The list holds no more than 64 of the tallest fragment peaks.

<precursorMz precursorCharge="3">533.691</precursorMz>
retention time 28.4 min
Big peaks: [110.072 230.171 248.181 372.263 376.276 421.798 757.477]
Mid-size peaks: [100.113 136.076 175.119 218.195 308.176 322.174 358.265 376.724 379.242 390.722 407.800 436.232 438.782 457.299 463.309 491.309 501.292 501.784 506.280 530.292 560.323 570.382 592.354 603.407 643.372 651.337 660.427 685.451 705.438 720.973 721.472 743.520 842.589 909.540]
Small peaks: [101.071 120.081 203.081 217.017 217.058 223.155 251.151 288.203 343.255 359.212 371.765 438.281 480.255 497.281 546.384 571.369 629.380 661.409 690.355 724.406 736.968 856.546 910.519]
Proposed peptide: [+229.1629]-K[+229.1629]GVVPGGGLK[+229.1629]
Probability: 99%
Other possibilities: none
Calculated mass: 1598.0488 Da
Matched intensity: 37%
Precursor neutral mass: 1598.051 Da
Order taken from the database: K1-V3, G8-L9
Interpreted peaks: 230.171 (intact tag); 358.265 (y1-18); 372.263 (b3(2+)); 376.276 (y1); 379.242 (y6(2+)); 421.798 (b4(2+)); 546.384 (y3); 603.407 (y4); 660.427 (y5); 743.520 (b3); 757.477 (y6); 842.589 (b4); 856.546 (y7)

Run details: The material is from Rattus norvegicus. Sample conditions: material: adenohypophysis; multiplexed conditions: negative control and GnRH (gonadorelin) treated. The peptides result from digestion with trypsin. Spectra were recorded on Q Exactive HF using HCD fragmentation.